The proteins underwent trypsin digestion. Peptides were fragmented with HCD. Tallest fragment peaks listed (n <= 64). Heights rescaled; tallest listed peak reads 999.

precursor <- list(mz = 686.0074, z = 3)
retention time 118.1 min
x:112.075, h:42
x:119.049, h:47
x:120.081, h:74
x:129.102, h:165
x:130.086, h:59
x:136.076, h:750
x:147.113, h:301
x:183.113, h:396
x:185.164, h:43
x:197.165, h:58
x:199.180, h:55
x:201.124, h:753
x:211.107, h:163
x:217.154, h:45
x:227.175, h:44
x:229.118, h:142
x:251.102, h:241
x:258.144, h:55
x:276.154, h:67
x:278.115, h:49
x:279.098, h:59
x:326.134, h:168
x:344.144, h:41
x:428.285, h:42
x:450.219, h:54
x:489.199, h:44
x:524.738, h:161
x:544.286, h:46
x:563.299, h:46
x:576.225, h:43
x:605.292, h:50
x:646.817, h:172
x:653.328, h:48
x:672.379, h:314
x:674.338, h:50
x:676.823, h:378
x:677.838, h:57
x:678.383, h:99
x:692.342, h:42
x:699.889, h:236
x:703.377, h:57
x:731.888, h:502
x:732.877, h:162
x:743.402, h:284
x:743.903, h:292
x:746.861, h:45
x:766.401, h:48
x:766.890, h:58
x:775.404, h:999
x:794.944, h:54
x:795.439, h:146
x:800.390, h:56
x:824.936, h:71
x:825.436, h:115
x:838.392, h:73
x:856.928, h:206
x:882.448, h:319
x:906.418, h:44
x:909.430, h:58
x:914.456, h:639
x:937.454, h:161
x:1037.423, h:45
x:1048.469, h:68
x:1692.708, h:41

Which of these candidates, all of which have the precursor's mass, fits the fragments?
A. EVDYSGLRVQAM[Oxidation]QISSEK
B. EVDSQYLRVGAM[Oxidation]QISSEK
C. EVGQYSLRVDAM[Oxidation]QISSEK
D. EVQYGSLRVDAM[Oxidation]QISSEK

A

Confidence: 99%
Peak annotations:
mz,ion
147.113,y1 +K
276.154,y2 +E
450.219,y4 +SS
563.299,y5 +I
838.392,y7 +M[Oxidation]Q
909.430,y8 +A
703.377,y12++
731.888,y13++ +G
775.404,y14++ +S
856.928,y15++ +Y
914.456,y16++ +D
229.118,b2 +EV
344.144,b3 +D
129.102,y1-H2O
130.086,y1-NH3
258.144,y2-H2O
674.338,y6-NH3
699.889,y13-CH4SO++
743.402,y14-CH4SO++
766.401,y14-H2O++
766.890,y14-NH3++
824.936,y15-CH4SO++
882.448,y16-CH4SO++
211.107,b2-H2O
326.134,b3-H2O
489.199,b4-H2O
576.225,b5-H2O
201.124,a2
251.102,int. YS
279.098,int. DY
136.076,immonium Y
743.903,y14-CH4SO++ M+1
825.436,y15-CH4SO++ M+1